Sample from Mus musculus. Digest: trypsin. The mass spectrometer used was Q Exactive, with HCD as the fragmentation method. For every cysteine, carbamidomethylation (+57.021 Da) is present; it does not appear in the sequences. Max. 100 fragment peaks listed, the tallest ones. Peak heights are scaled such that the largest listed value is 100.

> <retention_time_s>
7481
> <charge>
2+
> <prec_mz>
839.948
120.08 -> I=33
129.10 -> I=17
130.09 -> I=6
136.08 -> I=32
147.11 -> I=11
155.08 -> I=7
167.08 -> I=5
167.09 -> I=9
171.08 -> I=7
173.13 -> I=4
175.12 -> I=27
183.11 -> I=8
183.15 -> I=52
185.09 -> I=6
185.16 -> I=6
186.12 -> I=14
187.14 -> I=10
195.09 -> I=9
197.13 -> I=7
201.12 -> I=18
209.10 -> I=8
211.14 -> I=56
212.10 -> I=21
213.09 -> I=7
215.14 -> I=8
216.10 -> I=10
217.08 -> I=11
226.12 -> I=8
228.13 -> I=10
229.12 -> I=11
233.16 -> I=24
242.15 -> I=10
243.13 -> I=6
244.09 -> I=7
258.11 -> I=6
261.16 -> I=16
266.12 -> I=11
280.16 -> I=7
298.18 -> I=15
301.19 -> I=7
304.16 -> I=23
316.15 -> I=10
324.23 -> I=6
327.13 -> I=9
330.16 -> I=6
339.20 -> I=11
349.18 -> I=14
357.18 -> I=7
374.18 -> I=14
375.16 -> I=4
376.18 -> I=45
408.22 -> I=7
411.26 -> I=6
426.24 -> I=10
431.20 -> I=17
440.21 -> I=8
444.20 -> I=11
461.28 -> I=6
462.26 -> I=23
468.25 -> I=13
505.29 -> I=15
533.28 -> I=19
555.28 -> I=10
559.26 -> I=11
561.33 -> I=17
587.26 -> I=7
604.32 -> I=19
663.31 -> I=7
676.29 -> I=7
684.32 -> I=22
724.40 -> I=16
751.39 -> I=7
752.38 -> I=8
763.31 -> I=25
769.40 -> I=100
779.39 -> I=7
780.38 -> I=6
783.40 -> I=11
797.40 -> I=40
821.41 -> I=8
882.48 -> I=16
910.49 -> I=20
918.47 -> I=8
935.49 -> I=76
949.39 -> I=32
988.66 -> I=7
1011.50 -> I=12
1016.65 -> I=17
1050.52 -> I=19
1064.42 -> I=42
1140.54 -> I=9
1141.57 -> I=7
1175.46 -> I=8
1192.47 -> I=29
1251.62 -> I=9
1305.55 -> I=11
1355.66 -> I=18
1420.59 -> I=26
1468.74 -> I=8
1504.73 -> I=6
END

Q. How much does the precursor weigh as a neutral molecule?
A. 1677.881 Da = 2 × (m/z − 1.00728).

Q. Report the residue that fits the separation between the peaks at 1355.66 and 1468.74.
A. A residue mass of 113.08, that of leucine or isoleucine (L/I), matches the observed gap of 113.08.

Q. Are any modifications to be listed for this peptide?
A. No modification to report.

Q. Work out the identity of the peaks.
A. 120.08 imm(F), 183.15 a(2), 211.14 b(2), 266.12 int. GHA, 280.16 int. PLS-H2O, 298.18 int. PLS, 324.23 b(3), 339.20 int. PLQ, 374.18 y(3), 411.26 b(4), 426.24 int. PLSQ, 431.20 y(4), 533.28 int. PLQGH, 555.28 int. PLSQE, 559.26 y(5), 604.32 int. PLQGHA, 684.32 int. PLSQEE, 752.38 y(7)-NH3, 769.40 y(7), 779.39 b(7)-H2O, 780.38 b(7)-NH3, 783.40 y(14)²⁺, 797.40 b(7), 882.48 y(8), 910.49 b(8), 1355.66 y(12), 1468.74 y(13)

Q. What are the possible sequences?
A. IPLSQEEIPLQGHAF [0.99]